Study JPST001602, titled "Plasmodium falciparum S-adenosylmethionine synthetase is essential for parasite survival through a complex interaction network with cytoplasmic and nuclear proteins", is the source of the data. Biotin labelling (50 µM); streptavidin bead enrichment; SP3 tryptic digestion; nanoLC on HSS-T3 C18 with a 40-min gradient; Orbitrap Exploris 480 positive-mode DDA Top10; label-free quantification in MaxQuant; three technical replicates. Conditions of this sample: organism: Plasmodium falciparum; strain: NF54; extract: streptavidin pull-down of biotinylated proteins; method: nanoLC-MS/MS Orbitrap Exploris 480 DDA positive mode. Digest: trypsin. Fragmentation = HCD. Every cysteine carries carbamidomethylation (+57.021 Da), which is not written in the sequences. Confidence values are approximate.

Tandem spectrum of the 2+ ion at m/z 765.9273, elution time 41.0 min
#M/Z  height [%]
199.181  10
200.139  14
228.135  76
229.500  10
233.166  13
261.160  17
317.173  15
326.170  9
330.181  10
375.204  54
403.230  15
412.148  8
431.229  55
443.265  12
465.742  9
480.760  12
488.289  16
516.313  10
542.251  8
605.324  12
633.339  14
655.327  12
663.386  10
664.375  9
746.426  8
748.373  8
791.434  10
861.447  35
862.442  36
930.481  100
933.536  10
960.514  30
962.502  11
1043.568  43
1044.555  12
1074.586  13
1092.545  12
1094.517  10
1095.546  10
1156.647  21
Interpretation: LNFILPEVSELEK
Probability: 90%
Modified residues: none | Formula: C71H115N15O22 | Theoretical neutral mass: 1529.8341 Da | Mass error: +3.9 ppm
Fragment matches:
mz,ion
930.481,y8
228.135,b2
375.204,b3
1043.568,y9
1156.647,y10
261.160,int(FI)
488.289,b4
200.139,a2
233.166,int(FI-CO)
605.324,y5
326.170,int(PEV)
465.742,y8++
542.251,int(PEVSE)